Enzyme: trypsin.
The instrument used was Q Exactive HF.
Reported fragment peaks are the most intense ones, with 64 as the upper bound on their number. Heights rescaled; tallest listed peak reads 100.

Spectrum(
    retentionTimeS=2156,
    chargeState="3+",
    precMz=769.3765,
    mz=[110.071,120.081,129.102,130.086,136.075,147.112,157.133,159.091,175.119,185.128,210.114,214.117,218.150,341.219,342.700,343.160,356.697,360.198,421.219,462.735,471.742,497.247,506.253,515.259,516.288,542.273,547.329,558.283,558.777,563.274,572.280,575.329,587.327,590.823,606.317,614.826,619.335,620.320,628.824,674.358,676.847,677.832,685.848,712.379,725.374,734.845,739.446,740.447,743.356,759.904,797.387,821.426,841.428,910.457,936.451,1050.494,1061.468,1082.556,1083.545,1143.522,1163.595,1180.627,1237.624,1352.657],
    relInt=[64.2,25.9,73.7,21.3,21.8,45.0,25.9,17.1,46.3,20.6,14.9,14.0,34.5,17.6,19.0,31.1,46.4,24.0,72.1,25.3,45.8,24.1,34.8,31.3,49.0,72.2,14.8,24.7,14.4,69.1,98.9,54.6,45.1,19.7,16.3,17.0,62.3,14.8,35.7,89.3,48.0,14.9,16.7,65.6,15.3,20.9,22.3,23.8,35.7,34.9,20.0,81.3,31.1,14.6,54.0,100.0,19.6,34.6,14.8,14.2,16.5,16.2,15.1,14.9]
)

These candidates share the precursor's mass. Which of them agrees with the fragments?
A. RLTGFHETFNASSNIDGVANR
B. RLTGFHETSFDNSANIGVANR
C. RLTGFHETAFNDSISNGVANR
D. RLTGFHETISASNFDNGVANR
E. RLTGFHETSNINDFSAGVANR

E. Matched b and y ion counts: 9 for A, 10 for B, 9 for C, 9 for D and 18 for E.

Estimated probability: 90%
Assignments: y_1 = 175.119, y_3 = 360.198, y_5 = 516.288, y_6 = 587.327, y_7 = 674.358, y_8 = 821.426, y_9 = 936.451, y_10 = 1050.494, b_5 = 575.329, b_6^2 = 356.697, b_7 = 841.428, b_7^2 = 421.219, b_8^2 = 471.742, b_9^2 = 515.259, b_10^2 = 572.280, b_11^2 = 628.824, b_12^2 = 685.848, b_13^2 = 743.356, b_8-H2O^2 = 462.735, b_9-H2O^2 = 506.253, b_10-H2O^2 = 563.274, b_12-H2O = 1352.657, b_13-NH3^2 = 734.845, internal-IND = 343.160, imm. H = 110.071, imm. F = 120.081